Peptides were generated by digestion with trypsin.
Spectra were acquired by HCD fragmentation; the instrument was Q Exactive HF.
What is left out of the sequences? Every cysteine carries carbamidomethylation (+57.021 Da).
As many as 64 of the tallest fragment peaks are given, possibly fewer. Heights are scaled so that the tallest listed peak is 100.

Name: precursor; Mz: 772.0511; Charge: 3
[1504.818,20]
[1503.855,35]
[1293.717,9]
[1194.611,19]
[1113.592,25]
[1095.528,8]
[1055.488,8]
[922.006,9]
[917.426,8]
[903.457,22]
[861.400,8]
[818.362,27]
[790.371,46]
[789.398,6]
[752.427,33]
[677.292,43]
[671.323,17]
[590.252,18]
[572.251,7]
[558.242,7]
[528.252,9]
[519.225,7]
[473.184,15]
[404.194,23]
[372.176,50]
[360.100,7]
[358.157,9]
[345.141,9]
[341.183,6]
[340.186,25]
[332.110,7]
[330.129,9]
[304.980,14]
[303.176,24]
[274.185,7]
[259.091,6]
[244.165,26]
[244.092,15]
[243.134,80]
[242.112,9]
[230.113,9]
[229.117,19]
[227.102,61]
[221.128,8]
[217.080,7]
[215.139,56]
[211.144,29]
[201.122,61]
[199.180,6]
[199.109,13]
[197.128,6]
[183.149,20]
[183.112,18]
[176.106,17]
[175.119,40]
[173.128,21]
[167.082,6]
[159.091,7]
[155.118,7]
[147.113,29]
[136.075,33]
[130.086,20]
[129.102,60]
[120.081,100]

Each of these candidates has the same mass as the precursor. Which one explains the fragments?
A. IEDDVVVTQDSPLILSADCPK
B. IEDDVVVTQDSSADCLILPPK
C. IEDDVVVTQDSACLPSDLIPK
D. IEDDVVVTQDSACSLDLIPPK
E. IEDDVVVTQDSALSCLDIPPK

A, peptide IEDDVVVTQDSPLILSADCPK.

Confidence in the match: 99%
Fragment assignments: 147.113 -> y1, 244.165 -> y2, 404.194 -> y3, 519.225 -> y4, 590.252 -> y5, 677.292 -> y6, 790.371 -> y7, 903.457 -> y8, 1113.592 -> y10, 243.134 -> b2, 358.157 -> b3, 473.184 -> b4, 572.251 -> b5, 671.323 -> b6, 129.102 -> y1-18, 130.086 -> y1-17, 215.139 -> a2, 330.129 -> int. DDV, 345.141 -> int. TQD, 360.100 -> int. EDD